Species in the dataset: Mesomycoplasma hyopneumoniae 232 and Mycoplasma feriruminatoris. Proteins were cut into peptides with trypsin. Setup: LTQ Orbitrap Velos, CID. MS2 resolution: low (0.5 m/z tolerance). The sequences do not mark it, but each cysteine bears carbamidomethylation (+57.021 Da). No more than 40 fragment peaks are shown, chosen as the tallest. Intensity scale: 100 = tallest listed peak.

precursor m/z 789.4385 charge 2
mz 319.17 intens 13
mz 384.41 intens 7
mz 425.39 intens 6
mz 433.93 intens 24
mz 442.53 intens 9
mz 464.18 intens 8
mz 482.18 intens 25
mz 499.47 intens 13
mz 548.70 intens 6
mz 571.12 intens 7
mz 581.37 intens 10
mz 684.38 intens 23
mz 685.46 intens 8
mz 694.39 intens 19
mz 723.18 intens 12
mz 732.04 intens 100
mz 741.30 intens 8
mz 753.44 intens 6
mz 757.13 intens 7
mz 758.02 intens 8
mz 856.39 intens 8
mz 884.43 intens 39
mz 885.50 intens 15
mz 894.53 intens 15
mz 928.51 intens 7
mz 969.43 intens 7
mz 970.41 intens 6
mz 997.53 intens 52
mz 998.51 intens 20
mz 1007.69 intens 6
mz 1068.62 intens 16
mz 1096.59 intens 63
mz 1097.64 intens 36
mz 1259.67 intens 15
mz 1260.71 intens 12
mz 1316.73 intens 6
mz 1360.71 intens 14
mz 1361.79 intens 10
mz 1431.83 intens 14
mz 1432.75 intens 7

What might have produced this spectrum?
DRNNAITVLVYTAK, probability 99%

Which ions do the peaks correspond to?
| m/z | ion |
|---|---|
| 319.17 | y3 |
| 464.18 | y4-H2O |
| 482.18 | b4-H2O or y4 |
| 499.47 | b9²⁺ |
| 571.12 | b5 |
| 581.37 | y5 |
| 684.38 | b6 |
| 685.46 | b6 iso1 |
| 694.39 | y6 |
| 732.04 | y13²⁺ |
| 884.43 | b8 |
| 885.50 | b8 iso1 |
| 894.53 | y8 |
| 997.53 | b9 |
| 998.51 | b9 iso1 |
| 1007.69 | y9 |
| 1068.62 | a10 |
| 1096.59 | b10 |
| 1097.64 | b10 iso1 |
| 1259.67 | b11 |
| 1260.71 | b11 iso1 |
| 1360.71 | b12 |
| 1361.79 | b12 iso1 |
| 1431.83 | b13 |
| 1432.75 | b13 iso1 |

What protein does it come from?
Small ribosomal subunit protein uS3 (rpsC, Q601K8, Mesomycoplasma hyopneumoniae), residues 60 to 73.

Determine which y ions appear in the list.
y3, y5, y6, y8, y9 and y13.